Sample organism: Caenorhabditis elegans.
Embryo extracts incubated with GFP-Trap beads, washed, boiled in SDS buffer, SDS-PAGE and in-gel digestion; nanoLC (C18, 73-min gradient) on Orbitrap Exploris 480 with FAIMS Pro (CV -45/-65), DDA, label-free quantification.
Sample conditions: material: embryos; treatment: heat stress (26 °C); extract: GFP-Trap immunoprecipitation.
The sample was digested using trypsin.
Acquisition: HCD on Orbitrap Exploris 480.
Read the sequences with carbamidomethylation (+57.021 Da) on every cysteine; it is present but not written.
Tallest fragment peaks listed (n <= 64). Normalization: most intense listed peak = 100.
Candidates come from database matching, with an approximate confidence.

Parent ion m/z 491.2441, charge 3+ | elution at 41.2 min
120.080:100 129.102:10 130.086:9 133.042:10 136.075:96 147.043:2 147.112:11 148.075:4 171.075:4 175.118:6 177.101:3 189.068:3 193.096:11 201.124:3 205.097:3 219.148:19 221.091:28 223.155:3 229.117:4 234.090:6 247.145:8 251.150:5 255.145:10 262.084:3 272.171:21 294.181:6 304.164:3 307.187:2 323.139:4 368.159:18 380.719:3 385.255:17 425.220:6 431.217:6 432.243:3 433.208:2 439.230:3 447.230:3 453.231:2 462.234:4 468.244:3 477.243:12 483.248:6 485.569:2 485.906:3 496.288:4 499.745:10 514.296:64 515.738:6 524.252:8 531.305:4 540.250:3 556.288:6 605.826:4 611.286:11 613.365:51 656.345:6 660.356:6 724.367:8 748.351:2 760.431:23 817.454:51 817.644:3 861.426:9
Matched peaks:
m/z 147.112: y1
m/z 294.181: y2
m/z 425.220: y3
m/z 540.250: y4
m/z 724.367: y6
m/z 499.745: y8^2
m/z 556.288: y9^2
m/z 605.826: y10^2
m/z 656.345: y11^2
m/z 262.084: b2
m/z 611.286: b5
m/z 748.351: b6
m/z 861.426: b7
m/z 431.217: b7^2
m/z 524.252: b9^2
m/z 129.102: y1-H2O
m/z 130.086: y1-NH3
m/z 133.042: a1
m/z 234.090: a2
m/z 485.569: precursor-NH3^3
m/z 120.080: imm. F
m/z 485.906: precursor-NH3^3 M+1
Match: CTVLHHIADMFK (0.99)
Elemental formula: C65H102N18O17S2 | Monoisotopic mass: 1470.7112 Da | Matched intensity: 31% | Cleavages seen: 11 of 11 | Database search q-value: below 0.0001 | Measured neutral mass: 1470.710 Da | Order not shown by the fragments: none